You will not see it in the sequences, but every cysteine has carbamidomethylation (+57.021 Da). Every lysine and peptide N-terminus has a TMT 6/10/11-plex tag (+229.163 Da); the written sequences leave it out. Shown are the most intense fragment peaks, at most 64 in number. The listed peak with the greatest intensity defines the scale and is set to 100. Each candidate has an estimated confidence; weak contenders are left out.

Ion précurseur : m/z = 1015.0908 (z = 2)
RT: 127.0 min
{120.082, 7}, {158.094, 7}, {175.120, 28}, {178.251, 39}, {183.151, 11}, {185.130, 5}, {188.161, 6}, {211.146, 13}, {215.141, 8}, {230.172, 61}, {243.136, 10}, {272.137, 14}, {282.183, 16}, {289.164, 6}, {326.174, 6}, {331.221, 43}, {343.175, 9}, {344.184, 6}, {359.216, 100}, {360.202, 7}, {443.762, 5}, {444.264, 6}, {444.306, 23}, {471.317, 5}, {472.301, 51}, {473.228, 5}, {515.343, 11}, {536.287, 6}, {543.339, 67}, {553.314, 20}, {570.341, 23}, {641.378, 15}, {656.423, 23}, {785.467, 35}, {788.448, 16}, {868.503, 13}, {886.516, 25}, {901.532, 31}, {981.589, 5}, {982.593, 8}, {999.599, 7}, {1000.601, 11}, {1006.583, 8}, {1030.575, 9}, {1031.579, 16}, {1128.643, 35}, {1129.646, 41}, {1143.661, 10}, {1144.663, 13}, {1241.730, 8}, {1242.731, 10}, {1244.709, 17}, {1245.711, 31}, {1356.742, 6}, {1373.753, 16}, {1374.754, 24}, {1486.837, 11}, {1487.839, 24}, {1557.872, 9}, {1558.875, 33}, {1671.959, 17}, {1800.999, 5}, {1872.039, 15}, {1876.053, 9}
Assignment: EIALETLEIFAPLANR
Conf.: 99%
PTMs: only the fixed ones; Molecular formula: C90[13C]4H154N21[15N]O27; Calculated monoisotopic mass: 2028.1458 Da; Precursor mass error: +10.4 ppm; Matched intensity: 79%; Bond coverage: 14 of 15; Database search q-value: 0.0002; From protein: GTP diphosphokinase (Dhaf_3609, B8FQT9); Protein positions: 155-170; Protein's organism: Desulfitobacterium hafniense
Labelled peaks:
120.082  Imm-F
158.094  y(1)-NH3
175.120  y(1)
183.151  internal PL-CO
185.130  internal IA
211.146  internal PL
215.141  internal TL
230.172  intact tag
243.136  internal LE
272.137  y(2)-NH3
282.183  internal APL
289.164  y(2)
326.174  internal LET-H2O
331.221  a(1)
343.175  y(3)-NH3
344.184  internal LET
359.216  b(1)
360.202  y(3)
444.306  a(2)
472.301  b(2)
473.228  internal ETLE
515.343  a(3)
543.339  b(3)
553.314  y(5)-NH3
570.341  y(5)
641.378  y(6)
656.423  b(4)
785.467  b(5)
788.448  y(7)
868.503  b(6)-H2O
886.516  b(6)
901.532  y(8)
981.589  b(7)-H2O
999.599  b(7)
1006.583  p-NH3^2
1030.575  y(9)
1128.643  b(8)
1129.646  b(8) isotope
1143.661  y(10)
1144.663  y(10) isotope
1241.730  b(9)
1242.731  b(9) isotope
1244.709  y(11)
1373.753  y(12)
1374.754  y(12) isotope
1486.837  y(13)
1557.872  y(14)

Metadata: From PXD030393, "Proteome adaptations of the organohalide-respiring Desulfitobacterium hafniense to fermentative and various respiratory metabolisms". Material from Desulfitobacterium hafniense DCB-2 was analysed. Sample conditions: strain: DCB-2; material: cells; extract: OFF-Gel peptide fraction; fraction: 01. Digest: trypsin. Acquisition: HCD on Orbitrap Fusion Lumos.